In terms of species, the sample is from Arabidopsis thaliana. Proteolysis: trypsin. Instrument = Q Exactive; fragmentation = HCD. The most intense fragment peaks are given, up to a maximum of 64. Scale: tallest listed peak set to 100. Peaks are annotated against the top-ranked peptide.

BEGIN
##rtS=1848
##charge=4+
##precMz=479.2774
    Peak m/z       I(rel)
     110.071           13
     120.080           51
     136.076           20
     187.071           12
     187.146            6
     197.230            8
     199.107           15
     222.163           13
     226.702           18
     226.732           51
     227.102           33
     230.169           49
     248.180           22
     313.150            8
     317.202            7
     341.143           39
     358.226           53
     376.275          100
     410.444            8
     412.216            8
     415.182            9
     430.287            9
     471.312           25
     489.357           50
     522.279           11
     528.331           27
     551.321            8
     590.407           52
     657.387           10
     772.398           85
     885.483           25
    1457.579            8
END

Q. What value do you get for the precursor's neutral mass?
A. The calculation (m/z − 1.00728) × 4 returns 1913.080 Da.

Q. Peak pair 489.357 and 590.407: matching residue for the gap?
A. Spacing 101.050 -> threonine (T), residue mass 101.048.

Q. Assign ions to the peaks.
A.
- 376.275: y1
- 489.357: y2
- 590.407: y3
- 358.226: b1
- 471.312: b2
- 528.331: b3
- 772.398: b5
- 885.483: b6
- 187.071: internal-GE
- 199.107: internal-PE-28
- 227.102: internal-PE
- 341.143: internal-PEN
- 415.182: internal-IGED
- 230.169: cleaved tag

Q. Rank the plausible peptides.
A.
1. (tmt)-QIGEDLPENVTLK(tmt)	99%

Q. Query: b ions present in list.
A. b1, b2, b3, b5 and b6.

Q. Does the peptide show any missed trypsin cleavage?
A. No site was missed.